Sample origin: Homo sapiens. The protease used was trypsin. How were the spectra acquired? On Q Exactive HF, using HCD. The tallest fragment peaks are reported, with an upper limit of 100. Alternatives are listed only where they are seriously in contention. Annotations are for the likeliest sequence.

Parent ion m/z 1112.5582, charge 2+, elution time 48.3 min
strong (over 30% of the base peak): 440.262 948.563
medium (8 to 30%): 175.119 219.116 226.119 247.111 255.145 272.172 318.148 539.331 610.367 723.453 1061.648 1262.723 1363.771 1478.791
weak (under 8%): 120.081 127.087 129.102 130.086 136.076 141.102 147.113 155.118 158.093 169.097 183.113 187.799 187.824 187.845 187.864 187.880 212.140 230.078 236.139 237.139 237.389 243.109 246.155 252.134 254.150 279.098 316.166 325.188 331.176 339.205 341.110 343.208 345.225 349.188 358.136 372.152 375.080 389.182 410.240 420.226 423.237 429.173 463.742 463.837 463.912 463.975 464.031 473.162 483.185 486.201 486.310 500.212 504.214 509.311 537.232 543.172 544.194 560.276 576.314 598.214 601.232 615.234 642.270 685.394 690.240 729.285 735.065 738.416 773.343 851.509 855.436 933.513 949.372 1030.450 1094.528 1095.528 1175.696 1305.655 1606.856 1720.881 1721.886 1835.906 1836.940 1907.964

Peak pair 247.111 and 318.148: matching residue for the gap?
The residue matching the gap of 71.037 is alanine (A), residue mass 71.037.

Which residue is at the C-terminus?
Arginine, i.e. R.

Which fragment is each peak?
175.119 y1
272.172 y2
343.208 y3
440.262 y4
539.331 y5
610.367 y6
723.453 y7
851.509 y8
948.563 y9
1061.648 y10
1175.696 y11
1262.723 y12
1363.771 y13
1478.791 y14
1606.856 y15
247.111 b2
318.148 b3
389.182 b4
504.214 b5
158.093 y1-NH3
255.145 y2-NH3
423.237 y4-NH3
183.113 b2-CH4SO
254.150 b3-CH4SO
325.188 b4-CH4SO
486.201 b5-H2O
601.232 b6-NH3
729.285 b7-NH3
219.116 a2
141.102 internal PA-CO
169.097 internal PA
226.119 internal PQ
230.078 internal DN
243.109 internal NQ
339.205 internal LPQ
358.136 internal DNQ
372.152 internal AADN
410.240 internal PQLA
429.173 internal ADNQ
473.162 internal DNQD
509.311 internal PQLAV

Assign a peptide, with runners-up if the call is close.
M[+15.9949]VAADNQDTSNLPQLAVPAPR
Chance of being right: 99%
Could also be: n/a

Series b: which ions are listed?
b2, b3, b4 and b5.

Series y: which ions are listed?
y1, y2, y3, y4, y5, y6, y7, y8, y9, y10, y11, y12, y13, y14 and y15.